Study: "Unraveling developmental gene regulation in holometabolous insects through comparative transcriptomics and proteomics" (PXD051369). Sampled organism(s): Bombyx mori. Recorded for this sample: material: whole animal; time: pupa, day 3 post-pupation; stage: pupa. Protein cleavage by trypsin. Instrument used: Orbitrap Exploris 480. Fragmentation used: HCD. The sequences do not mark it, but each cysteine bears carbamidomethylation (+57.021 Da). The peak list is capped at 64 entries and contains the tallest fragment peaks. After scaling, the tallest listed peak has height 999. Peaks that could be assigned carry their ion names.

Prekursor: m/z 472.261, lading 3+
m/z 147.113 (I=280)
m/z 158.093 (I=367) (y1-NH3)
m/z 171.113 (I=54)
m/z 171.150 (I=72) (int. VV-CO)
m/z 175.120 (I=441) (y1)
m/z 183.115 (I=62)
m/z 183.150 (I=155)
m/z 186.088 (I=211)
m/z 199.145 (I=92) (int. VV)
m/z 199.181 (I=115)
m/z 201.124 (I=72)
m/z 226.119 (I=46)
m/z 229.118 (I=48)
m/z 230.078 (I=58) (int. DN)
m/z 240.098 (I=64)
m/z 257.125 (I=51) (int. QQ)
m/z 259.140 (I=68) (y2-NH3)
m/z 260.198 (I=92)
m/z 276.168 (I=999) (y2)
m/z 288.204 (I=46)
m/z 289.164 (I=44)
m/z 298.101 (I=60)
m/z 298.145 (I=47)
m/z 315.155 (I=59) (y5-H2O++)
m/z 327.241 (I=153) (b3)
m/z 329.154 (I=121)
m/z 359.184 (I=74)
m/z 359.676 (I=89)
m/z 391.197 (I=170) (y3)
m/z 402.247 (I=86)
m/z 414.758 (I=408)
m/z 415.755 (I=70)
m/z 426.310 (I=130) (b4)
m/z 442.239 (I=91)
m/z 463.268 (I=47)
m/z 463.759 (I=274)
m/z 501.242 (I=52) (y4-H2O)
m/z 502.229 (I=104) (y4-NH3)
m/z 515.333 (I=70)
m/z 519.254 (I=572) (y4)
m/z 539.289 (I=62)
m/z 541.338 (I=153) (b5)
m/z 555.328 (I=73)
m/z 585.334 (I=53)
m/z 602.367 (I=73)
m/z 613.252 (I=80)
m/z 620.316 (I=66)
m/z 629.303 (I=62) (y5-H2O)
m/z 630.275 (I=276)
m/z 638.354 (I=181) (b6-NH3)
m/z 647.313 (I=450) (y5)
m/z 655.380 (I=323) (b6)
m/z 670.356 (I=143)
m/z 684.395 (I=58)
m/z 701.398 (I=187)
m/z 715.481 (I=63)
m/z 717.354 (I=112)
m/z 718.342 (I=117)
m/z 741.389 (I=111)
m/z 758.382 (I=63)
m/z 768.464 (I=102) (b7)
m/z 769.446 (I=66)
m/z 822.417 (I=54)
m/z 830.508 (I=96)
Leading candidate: KVVVDNLQQDTR (99%)
Calculated mass: 1413.7576 Da | Intensity explained: 51% | Bond coverage: 9 of 11 | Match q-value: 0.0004 | Observed mass: 1413.761 Da